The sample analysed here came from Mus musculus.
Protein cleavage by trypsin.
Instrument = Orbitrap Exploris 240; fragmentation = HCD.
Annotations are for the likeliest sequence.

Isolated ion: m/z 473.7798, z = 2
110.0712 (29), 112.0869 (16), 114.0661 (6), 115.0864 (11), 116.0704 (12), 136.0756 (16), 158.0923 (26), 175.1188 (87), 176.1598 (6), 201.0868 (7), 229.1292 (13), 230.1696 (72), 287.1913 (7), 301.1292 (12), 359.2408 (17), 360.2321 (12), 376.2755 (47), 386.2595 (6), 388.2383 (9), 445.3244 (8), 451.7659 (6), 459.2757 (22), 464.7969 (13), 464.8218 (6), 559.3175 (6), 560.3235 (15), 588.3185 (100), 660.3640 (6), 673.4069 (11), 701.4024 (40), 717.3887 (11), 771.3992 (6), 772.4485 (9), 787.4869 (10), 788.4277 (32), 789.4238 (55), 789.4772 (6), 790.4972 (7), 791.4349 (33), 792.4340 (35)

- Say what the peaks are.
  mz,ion
112.0869,R-NH3 immonium
158.0923,y1-NH3
175.1188,y1
201.0868,int AE
229.1292,y2-NH3
230.1696,whole tag
287.1913,b1
359.2408,y3
388.2383,b2
459.2757,b3
559.3175,y5
560.3235,a4
588.3185,b4
660.3640,y6
673.4069,a5
701.4024,b5

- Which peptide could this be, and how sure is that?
  [TMT6plex]-GTAELAR (confidence 99%)

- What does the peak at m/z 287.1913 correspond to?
  The peak at m/z 287.1913 belongs to b1, i.e. the first residue (G), charge 1+.